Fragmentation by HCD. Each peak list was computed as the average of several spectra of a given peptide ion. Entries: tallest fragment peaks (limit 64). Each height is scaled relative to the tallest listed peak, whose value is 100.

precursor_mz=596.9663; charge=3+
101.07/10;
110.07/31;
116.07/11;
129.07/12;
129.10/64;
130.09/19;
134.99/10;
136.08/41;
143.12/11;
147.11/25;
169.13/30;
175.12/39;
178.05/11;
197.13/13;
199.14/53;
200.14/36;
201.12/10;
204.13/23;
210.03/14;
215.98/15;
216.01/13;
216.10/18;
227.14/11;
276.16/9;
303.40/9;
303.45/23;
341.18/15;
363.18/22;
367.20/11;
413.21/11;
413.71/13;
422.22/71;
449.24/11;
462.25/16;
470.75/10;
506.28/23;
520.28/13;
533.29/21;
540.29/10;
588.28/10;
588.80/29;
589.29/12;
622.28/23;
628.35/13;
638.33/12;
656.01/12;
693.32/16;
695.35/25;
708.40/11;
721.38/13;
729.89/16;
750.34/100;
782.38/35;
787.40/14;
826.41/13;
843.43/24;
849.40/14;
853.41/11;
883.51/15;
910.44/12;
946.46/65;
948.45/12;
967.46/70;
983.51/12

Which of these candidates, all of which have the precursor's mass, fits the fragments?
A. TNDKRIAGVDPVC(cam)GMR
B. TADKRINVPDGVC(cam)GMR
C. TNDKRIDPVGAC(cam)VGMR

C; TNDKRIDPVGAC(cam)VGMR.

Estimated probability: 99%
Peak identities:
750.34 → y7
422.22 → b7^2+
946.46 → y9
175.12 → y1
843.43 → b7
622.28 → y5
363.18 → y3
216.10 → b2
729.89 → y13^2+
462.25 → y4
693.32 → y6
787.40 → y14^2+
849.40 → y8
721.38 → y13-NH3^2+
413.71 → b7-NH3^2+
520.28 → b9^2+
826.41 → b7-NH3
413.21 → b7-H2O^2+
540.29 → b10-NH3^2+
470.75 → b8^2+